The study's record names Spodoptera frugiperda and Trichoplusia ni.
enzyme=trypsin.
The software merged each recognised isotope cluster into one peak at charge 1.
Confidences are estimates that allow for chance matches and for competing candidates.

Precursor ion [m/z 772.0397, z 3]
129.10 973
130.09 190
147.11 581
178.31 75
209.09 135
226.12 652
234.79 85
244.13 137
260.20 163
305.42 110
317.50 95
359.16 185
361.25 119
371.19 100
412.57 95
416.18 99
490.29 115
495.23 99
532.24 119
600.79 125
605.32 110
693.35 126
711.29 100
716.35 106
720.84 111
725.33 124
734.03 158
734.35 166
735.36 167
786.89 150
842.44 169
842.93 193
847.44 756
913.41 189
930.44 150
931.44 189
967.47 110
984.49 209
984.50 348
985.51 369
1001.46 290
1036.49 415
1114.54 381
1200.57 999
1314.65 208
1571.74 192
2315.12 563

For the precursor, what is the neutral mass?
Applying (m/z − 1.00728) × 3 yields 2313.097 Da.

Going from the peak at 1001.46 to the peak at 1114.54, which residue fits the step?
The residue mass of leucine or isoleucine (L/I) is 113.08, which matches the gap of 113.08.

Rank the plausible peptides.
1) DKDGNTLGEAISEHLEDETIK, 99%

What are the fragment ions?
129.10 (y1-H2O); 130.09 (y1-NH3); 147.11 (y1); 226.12 (b2-H2O); 244.13 (b2); 260.20 (y2); 359.16 (b3); 361.25 (y3); 416.18 (b4); 490.29 (y4); 600.79 (y10²⁺); 605.32 (y5); 716.35 (y6-H2O); 725.33 (b14-H2O²⁺); 734.35 (y6); 842.44 (y15²⁺); 847.44 (y7); 967.47 (y8-NH3); 984.50 (y8); 985.51 (y8 M+1); 1001.46 (b10); 1114.54 (b11); 1200.57 (y10)

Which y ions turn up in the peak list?
y1, y2, y3, y4, y5, y6, y7, y8, y10 and y15.